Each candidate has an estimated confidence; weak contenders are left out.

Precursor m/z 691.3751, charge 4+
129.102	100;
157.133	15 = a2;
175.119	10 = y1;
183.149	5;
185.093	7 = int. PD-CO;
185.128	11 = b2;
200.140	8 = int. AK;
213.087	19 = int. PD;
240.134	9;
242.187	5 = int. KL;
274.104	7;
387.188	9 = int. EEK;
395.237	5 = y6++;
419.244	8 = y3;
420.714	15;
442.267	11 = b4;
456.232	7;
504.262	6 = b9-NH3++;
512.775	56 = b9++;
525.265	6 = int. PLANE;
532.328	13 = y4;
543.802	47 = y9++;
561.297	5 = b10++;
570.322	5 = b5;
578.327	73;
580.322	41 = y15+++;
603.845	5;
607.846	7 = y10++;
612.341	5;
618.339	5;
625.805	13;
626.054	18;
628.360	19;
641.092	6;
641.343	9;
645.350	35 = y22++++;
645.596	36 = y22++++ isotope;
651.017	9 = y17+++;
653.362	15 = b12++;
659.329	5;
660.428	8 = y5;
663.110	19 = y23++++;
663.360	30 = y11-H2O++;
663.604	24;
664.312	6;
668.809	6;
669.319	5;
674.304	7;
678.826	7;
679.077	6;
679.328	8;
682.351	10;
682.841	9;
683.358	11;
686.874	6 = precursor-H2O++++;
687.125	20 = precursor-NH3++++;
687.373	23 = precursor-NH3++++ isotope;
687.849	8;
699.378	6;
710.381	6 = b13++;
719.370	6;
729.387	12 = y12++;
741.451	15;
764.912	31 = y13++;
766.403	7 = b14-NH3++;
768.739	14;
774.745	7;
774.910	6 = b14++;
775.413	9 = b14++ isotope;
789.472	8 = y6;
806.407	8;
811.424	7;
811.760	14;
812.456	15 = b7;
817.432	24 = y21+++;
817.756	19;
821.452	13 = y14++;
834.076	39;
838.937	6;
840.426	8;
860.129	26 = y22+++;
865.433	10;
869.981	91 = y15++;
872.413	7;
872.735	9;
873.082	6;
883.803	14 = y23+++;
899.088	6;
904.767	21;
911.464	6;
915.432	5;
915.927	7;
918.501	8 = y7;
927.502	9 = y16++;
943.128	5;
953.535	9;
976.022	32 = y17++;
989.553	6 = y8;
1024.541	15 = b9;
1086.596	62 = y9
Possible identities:
1) LAKEQNKPDPLANEKPAEEKLLMR | very strong, 99%
Formula: C120H204N34O38S
Theoretical neutral mass: 2761.4796 Da
Precursor mass error: -3.0 ppm
Explained intensity: 58%
Bonds covered: 21 of 23
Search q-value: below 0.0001
From protein: Carboxyl-terminal protease (Amuc_1631, B2UM07)
Position in protein: 191-214
Measured neutral mass: 2761.471 Da

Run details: Species: Akkermansia muciniphila ATCC BAA-835. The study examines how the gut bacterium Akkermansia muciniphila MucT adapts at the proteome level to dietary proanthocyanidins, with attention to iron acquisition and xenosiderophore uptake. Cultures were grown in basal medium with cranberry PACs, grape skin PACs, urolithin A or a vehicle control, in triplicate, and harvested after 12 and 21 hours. Sample conditions: strain: MucT (ATCC BAA-835); material: cells; medium: basal medium; treatment: vehicle control; time: 12 h. The peptides come from proteins digested with trypsin. Peptides were fragmented with HCD and the spectra were recorded on Orbitrap Exploris 480.